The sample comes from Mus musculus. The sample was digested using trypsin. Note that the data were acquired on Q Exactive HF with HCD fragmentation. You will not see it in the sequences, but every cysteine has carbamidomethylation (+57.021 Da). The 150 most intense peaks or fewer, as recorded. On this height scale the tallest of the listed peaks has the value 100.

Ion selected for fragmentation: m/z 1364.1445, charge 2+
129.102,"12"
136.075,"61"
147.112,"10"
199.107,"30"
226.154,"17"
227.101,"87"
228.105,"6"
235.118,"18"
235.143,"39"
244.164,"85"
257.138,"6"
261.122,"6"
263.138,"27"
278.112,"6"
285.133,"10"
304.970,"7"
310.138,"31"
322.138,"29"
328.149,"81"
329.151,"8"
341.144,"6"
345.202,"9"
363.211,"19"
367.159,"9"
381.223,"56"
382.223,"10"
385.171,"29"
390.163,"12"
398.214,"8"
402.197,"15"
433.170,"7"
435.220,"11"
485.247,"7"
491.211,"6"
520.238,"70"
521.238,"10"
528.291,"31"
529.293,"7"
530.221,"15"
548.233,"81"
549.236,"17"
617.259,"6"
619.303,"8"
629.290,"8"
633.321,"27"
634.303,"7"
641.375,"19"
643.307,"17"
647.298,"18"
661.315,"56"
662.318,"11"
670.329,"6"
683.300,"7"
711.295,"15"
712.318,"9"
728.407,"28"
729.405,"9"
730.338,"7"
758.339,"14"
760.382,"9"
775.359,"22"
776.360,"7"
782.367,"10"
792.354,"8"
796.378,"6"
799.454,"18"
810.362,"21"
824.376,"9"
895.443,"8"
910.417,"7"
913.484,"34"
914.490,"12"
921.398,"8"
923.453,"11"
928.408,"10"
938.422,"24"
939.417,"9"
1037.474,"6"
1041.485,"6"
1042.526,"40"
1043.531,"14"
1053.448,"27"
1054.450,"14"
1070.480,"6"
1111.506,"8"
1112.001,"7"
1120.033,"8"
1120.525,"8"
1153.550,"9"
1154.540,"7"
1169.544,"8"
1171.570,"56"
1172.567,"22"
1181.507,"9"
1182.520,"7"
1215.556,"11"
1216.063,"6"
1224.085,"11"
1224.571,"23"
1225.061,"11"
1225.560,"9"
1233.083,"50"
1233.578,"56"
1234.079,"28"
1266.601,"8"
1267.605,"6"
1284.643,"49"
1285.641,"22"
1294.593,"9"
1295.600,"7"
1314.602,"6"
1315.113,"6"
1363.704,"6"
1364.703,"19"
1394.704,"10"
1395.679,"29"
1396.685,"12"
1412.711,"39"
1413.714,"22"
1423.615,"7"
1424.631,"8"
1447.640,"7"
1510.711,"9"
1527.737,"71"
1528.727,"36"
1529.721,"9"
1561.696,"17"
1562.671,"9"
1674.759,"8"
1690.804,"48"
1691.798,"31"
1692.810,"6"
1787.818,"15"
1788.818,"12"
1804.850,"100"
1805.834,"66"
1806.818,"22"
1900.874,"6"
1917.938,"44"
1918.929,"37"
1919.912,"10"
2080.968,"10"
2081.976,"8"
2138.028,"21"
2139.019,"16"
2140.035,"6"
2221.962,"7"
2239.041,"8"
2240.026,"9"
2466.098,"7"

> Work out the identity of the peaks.
y1-H2O at 129.102 | Imm-Y at 136.075 | y1 at 147.112 | PE-CO internal at 199.107 | y2-H2O at 226.154 | PE internal at 227.101 | PE internal isotope at 228.105 | HP internal at 235.118 | a2 at 235.143 | y2 at 244.164 | FH-CO internal at 257.138 | YP internal at 261.122 | b2 at 263.138 | NY internal at 278.112 | FH internal at 285.133 | PET-H2O internal at 310.138 | TGY internal at 322.138 | PET internal at 328.149 | PET internal isotope at 329.151 | y3-H2O at 363.211 | y3 at 381.223 | y3 isotope at 382.223 | PETG internal at 385.171 | YPE internal at 390.163 | LFH internal at 398.214 | TGYI internal at 435.220 | SLFH internal at 485.247 | YPET internal at 491.211 | YDQL internal at 520.238 | YDQL internal isotope at 521.238 | y4 at 528.291 | y4 isotope at 529.293 | PETGY internal at 548.233 | PETGY internal isotope at 549.236 | a6 at 619.303 | b6-H2O at 629.290 | y5 at 641.375 | b6 at 647.298 | PETGYI internal at 661.315 | PETGYI internal isotope at 662.318 | y6 at 728.407 | y6 isotope at 729.405 | a7 at 782.367 | b7-H2O at 792.354 | b7 at 810.362 | y8 at 913.484 | y8 isotope at 914.490 | b8 at 923.453 | y9 at 1042.526 | y9 isotope at 1043.531 | y19-NH3++ at 1111.506 | y19-NH3++ isotope at 1112.001 | y19++ at 1120.033 | y10-H2O at 1153.550 | y10 at 1171.570 | y10 isotope at 1172.567 | y21-H2O++ at 1224.085 | y21-NH3++ at 1224.571 | y21++ at 1233.083 | y21++ isotope at 1233.578 | y21++ 2nd isotope at 1234.079 | y11 at 1284.643 | y11 isotope at 1285.641 | y22++ at 1314.602 | y22++ isotope at 1315.113 | y12-H2O at 1394.704 | y12-NH3 at 1395.679 | y12-NH3 isotope at 1396.685 | y12 at 1412.711 | y12 isotope at 1413.714 | y13-NH3 at 1510.711 | y13 at 1527.737 | y13 isotope at 1528.727 | y13 2nd isotope at 1529.721 | y14 at 1690.804 | y14 isotope at 1691.798 | y14 2nd isotope at 1692.810 | y15-NH3 at 1787.818 | y15-NH3 isotope at 1788.818 | y15 at 1804.850 | y16 at 1917.938 | y16 isotope at 1918.929 | y17 at 2080.968 | y17 isotope at 2081.976 | y18 at 2138.028 | y18 isotope at 2139.019 | y18 2nd isotope at 2140.035 | y19 at 2239.041 | y19 isotope at 2240.026 | b21-H2O at 2466.098

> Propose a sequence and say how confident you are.
* VYPETGYINYDQLEENASLFHPK	very high

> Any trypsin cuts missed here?
There are none.

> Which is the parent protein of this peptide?
Serine hydroxymethyltransferase, cytosolic (Shmt1, P50431), residues 168 to 190.